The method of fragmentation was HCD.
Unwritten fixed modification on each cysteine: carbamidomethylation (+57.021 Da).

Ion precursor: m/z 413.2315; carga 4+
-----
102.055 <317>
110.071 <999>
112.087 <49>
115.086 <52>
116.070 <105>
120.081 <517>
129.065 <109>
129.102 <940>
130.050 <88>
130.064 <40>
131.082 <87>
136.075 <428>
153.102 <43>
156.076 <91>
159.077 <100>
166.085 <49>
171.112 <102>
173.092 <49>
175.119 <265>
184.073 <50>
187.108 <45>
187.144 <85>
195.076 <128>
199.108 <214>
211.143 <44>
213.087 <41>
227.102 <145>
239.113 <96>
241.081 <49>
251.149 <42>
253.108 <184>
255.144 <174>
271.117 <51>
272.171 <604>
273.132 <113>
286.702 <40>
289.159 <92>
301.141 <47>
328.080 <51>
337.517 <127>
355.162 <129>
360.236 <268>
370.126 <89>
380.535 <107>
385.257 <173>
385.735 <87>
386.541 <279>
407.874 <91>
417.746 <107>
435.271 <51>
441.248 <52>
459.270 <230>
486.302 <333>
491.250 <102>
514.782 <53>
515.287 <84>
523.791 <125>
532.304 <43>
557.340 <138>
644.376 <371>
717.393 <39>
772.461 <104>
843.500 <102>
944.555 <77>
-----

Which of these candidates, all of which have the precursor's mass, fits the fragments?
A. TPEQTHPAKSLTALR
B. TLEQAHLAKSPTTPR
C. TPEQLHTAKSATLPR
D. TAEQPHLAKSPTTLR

C; TPEQLHTAKSATLPR.

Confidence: 99%
Marked peaks: {"175.119": "y1", "272.171": "y2", "385.257": "y3", "486.302": "y4", "557.340": "y5", "644.376": "y6", "772.461": "y7", "843.500": "y8", "944.555": "y9", "199.108": "b2", "255.144": "y2-NH3", "532.304": "y10-H2O²⁺", "717.393": "y13-H2O²⁺", "171.112": "a2", "355.162": "int(PEQ)", "102.055": "imm. E", "110.071": "imm. H", "112.087": "imm. R-NH3"}